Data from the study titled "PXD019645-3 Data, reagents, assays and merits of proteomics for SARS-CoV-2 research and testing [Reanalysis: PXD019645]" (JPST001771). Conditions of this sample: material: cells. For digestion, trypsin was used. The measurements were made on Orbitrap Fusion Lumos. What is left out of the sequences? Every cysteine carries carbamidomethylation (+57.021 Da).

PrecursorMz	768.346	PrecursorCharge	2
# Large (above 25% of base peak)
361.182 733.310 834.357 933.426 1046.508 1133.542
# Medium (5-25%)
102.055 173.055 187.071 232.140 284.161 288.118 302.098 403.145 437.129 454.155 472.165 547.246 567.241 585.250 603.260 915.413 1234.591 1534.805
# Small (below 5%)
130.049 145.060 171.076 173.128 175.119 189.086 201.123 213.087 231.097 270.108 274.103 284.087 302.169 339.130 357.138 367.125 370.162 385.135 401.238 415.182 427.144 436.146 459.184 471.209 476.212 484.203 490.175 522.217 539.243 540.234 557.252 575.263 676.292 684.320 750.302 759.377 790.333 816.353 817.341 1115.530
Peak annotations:
y1+ +R	175.12
y2+ +G	232.14
y3+ +E	361.18
y4+ +D	476.21
y5+ +A	547.25
y6+ +E	676.29
y7+ +G	733.31
y8+ +T	834.36
y9+ +V	933.43
y10+ +L	1046.51
y11+ +S	1133.54
y12+ +T	1234.59
b2+ +DG	173.06
b3+ +E	302.10
b4+ +T	403.15
b5+ +S	490.18
b6+ +L	603.26
y4-NH3+	459.18
y8-H2O+	816.35
y9-H2O+	915.41
y11-H2O+	1115.53
b3-H2O+	284.09
b4-H2O+	385.14
b5-H2O+	472.17
b6-H2O+	585.25
b7-H2O+	684.32
a2+	145.06
a3+	274.10
a6+	575.26
int. TS-H2O	171.08
int. SL-CO	173.13
int. GE	187.07
int. TS	189.09
int. SL	201.12
int. ET-H2O	213.09
int. ET	231.10
int. GET-H2O	270.11
int. TSL-H2O	284.16
int. GET	288.12
int. TSL	302.17
int. TSLV	401.24
imm. E	102.06
Candidate: DGETSLVTGEADEGR [very strong, 99%]
Modified residues: none